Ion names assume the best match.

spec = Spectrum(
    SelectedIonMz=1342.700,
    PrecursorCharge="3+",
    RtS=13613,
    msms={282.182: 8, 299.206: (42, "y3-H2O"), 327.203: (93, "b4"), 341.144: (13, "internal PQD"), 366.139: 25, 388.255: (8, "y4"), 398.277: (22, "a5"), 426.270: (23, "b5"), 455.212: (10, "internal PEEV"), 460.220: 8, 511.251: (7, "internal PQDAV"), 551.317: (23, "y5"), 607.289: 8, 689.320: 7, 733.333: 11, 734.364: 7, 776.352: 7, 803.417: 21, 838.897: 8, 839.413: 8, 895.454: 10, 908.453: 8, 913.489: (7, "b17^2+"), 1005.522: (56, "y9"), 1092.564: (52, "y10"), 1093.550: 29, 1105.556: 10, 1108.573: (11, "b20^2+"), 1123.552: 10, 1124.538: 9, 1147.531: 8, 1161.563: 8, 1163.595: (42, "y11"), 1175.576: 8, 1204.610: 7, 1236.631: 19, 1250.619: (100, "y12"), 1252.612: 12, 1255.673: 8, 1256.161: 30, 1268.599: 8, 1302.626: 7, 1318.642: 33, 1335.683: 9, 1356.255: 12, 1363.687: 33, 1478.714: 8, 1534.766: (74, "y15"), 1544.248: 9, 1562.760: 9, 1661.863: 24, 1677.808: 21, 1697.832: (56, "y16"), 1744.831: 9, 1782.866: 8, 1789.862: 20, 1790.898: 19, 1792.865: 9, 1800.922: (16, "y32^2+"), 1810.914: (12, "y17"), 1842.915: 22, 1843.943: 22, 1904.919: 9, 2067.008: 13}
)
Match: AVGVVPQDAVLFHN(deam)TIYYNLLYGNISASPEEVYAVAK
Posterior probability: 40%
Next best: AVGVVPQ(deam)DAVLFHNTIYYNLLYGNISASPEEVYAVAK, 20%; AVGVVPQDAVLFHNTIYYN(deam)LLYGNISASPEEVYAVAK, 15%; AVGVVPQDAVLFHNTIYYNLLYGNISASPEEVYAVAK with an M+1 precursor, 10%
From protein: Iron-sulfur clusters transporter ABCB7, mitochondrial (ABCB7, O75027)
Location: 547-583
Organism: Homo sapiens

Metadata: This sample is of Homo sapiens origin. Experimental condition: strain: OVISE; material: cultured cells; genotype: ARID1A mutant with tet-inducible wild-type ARID1A; treatment: vehicle (DMSO); time: 96 h; medium: RPMI 1640 with 10% fetal calf serum. Cleaved with trypsin. Peptides were fragmented with HCD.